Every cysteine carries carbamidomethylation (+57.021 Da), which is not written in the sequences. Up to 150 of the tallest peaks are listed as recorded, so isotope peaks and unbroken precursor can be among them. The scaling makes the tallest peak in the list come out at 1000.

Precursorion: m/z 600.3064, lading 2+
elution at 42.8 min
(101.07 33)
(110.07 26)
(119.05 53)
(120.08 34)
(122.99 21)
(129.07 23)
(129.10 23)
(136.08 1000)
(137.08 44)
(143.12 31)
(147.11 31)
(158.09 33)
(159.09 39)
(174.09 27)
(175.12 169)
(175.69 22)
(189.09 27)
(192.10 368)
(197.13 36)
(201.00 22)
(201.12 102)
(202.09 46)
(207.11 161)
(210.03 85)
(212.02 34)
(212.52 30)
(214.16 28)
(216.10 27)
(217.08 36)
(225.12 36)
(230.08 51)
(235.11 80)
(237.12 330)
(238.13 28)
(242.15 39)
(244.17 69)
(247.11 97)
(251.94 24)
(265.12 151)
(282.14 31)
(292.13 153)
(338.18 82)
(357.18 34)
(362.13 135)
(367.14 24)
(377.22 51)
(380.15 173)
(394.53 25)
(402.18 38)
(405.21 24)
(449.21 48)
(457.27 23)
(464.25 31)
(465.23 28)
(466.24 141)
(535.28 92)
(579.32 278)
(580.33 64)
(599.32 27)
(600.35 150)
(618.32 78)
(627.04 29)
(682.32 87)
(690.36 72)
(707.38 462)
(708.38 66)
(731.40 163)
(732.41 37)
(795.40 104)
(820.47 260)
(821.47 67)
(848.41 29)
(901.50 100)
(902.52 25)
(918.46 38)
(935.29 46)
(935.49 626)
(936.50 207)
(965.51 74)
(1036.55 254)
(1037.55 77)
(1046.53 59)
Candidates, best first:
#1 YTDIQLQYR - 99%
Chemical formula: C54H82N14O17
Calculated monoisotopic mass: 1198.5982 Da
Mass error: +0.0 ppm
Intensity explained: 65%
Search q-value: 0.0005
Measured neutral mass: 1198.598 Da
Residues whose order the peaks leave open: none
Assigned peaks: 101.07 (immonium Q), 136.08 (immonium Y), 137.08 (immonium Y M+1), 158.09 (y1-NH3), 175.12 (y1), 189.09 (int(TD-CO)), 214.16 (int(IQ-CO)), 217.08 (int(TD)), 237.12 (a2), 238.13 (a2 M+1), 242.15 (int(IQ)), 247.11 (b2-H2O), 265.12 (b2), 292.13 (int(QY)), 338.18 (y2), 357.18 (int(DIQ)), 362.13 (b3-H2O), 380.15 (b3), 405.21 (int(LQY)), 449.21 (y3-NH3), 466.24 (y3), 579.32 (y4), 580.33 (y4 M+1), 690.36 (y5-NH3), 707.38 (y5), 708.38 (y5 M+1), 820.47 (y6), 821.47 (y6 M+1), 918.46 (y7-NH3), 935.49 (y7), 936.50 (y7 M+1), 1036.55 (y8), 1037.55 (y8 M+1)

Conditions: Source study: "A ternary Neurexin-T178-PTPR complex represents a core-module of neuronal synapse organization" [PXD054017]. The study covers Mus musculus and Rattus norvegicus. Enzyme: trypsin.